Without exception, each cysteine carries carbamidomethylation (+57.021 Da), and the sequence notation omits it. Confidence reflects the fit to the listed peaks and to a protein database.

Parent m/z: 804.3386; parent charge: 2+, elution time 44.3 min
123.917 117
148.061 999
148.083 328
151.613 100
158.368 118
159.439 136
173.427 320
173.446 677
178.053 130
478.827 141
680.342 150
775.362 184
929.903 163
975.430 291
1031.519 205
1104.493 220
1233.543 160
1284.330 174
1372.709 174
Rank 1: SSEAEEAEVEEDQR
ID confidence: very likely
Molecular formula: C62H98N18O32; Precursor mass error: +2.0 ppm; Explained intensity: 18%; From protein: Transcription elongation factor SPT5 (Supt5h, O55201); Residues: 18-31; Precursor neutral mass: 1606.663 Da
Matched peaks:
y(8)	975.43
y(9)	1104.49
y(6)	775.36
y(10)	1233.54

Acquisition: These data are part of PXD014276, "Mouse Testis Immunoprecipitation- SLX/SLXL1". Sample organism: Mus musculus. Recorded for this sample: material: testis lysate; treatment: SLX/SLXL1 antibody immunoprecipitation. Peptides were produced with trypsin as the protease. Fragmentation method: HCD.